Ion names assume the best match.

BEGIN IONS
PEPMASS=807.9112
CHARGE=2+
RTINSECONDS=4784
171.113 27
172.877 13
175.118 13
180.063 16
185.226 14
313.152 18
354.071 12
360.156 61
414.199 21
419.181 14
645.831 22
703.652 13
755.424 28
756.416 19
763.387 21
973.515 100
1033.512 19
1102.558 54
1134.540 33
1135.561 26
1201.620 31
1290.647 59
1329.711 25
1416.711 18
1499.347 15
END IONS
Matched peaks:
175.118	y_1 +R
763.387	y_6
973.515	y_8 +PL
1102.558	y_9 +E
1201.620	y_10 +V
1416.711	y_12 +SQ
414.199	b_4
171.113	a_2
313.152	internal PSQ
Top candidate: TPSQVEPLNTEIMR
Estimated confidence: probable
Calculated mass: 1613.8083 Da
Matched intensity: 44%
Backbone bonds with an ion: 6 of 13
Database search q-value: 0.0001
Measured neutral mass: 1613.808 Da
Residues whose order the peaks leave open: T1-P2, S3-Q4, P7-L8, N9-M13

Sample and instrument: The sample analysed here came from Mus musculus. Enzyme: trypsin. Mass spectrometer: Orbitrap Exploris 480. Fragmentation method: HCD.